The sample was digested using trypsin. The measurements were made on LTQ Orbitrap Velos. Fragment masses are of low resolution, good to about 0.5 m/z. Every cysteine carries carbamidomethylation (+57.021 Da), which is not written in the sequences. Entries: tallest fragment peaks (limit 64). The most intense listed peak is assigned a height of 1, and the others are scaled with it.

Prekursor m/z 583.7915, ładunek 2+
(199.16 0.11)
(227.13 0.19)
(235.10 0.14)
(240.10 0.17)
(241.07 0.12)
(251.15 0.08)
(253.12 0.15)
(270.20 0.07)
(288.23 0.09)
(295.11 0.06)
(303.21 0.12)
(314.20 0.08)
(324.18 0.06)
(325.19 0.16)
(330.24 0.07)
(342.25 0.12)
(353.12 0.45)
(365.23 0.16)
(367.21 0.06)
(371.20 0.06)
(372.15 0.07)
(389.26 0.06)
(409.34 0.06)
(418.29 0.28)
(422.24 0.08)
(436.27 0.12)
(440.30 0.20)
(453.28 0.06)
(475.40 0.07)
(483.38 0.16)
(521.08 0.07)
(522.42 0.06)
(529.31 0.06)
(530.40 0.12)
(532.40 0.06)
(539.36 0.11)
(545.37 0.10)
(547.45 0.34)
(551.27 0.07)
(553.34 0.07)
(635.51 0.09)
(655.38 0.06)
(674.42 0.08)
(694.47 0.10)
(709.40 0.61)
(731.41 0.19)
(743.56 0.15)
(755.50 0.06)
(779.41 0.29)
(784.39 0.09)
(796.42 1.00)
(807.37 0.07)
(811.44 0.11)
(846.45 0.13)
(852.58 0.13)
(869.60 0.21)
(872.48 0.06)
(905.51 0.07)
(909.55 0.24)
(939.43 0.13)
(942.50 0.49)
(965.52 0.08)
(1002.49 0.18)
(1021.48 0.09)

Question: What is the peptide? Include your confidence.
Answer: EQLSQYDGVK (99%)

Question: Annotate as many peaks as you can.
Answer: [(240.10, "b2-18"), (303.21, "y3"), (353.12, "b3-18"), (371.20, "b3"), (418.29, "y4"), (440.30, "b4-18"), (709.40, "y6"), (731.41, "b6-18"), (779.41, "y7-17"), (796.42, "y7"), (846.45, "b7-18"), (909.55, "y8"), (1002.49, "b9-18")]

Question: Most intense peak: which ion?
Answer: m/z 796.42, ion y7, the last 7 residues (SQYDGVK), charge 1+.

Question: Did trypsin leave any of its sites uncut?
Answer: There are none.

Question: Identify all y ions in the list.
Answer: y3, y4, y6, y7 and y8.